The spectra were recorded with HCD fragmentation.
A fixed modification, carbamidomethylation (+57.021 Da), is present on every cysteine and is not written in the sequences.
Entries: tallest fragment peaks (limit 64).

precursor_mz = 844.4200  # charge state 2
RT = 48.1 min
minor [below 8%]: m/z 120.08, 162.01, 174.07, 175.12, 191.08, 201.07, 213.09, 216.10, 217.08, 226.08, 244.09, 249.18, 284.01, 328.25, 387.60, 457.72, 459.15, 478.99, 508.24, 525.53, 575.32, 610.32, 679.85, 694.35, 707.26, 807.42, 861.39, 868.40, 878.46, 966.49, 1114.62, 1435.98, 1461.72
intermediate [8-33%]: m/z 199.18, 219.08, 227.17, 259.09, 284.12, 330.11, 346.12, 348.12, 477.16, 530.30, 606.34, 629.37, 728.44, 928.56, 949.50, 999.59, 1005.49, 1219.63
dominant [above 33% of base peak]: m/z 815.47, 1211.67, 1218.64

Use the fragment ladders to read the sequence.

The precursor is at m/z 844.4200, its charge is 2+, and its neutral mass is 1686.825 Da.

y series (read from the C-terminus; start 19.018, water plus a proton):
y1 175.12: +156.10 = R
y? 530.30: +355.18 = a gap, left open
y? 629.37: +99.07 = V
y? 728.44: +99.07 = V
y? 815.47: +87.03 = S
y? 928.56: +113.09 = L/I
y? 999.59: +71.03 = A
y? 1114.62: +115.03 = D
y? 1211.67: +97.05 = P
Step from the final y ion to the whole peptide (MH+): 476.16 = a gap, left open

b ions in order from the N-terminus, measured from a proton (1.007):
b2 219.08: +218.07 = a mass that would fit A + M(+15.99), or M + S
b3 348.12: +129.04 = E
b4 477.16: +129.04 = E

These singly charged ions give only part of the sequence: [218.07 Da]EEPDALSVV[355.18 Da]R. L is written for L/I.

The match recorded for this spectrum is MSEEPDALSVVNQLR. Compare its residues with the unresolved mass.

The gap of 218.07 is MS, calculated 218.073.
The gap of 355.18 is NQL, calculated 355.186.
The peptide's calculated mass is 1686.825 Da.

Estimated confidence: secure, 99%
Peaks accounted for: y(1) at 175.12, a(2) at 191.08, b(2)-H2O at 201.07, internal PD at 213.09, internal SE at 217.08, b(2) at 219.08, internal EE at 259.09, internal PDA at 284.12, b(3)-H2O at 330.11, internal SEE at 346.12, b(3) at 348.12, b(4)-H2O at 459.15, b(4) at 477.16, y(4) at 530.30, y(11)^2 at 606.34, y(5) at 629.37, y(6) at 728.44, y(7) at 815.47, y(8) at 928.56, y(9) at 999.59, y(10) at 1114.62, y(11) at 1211.67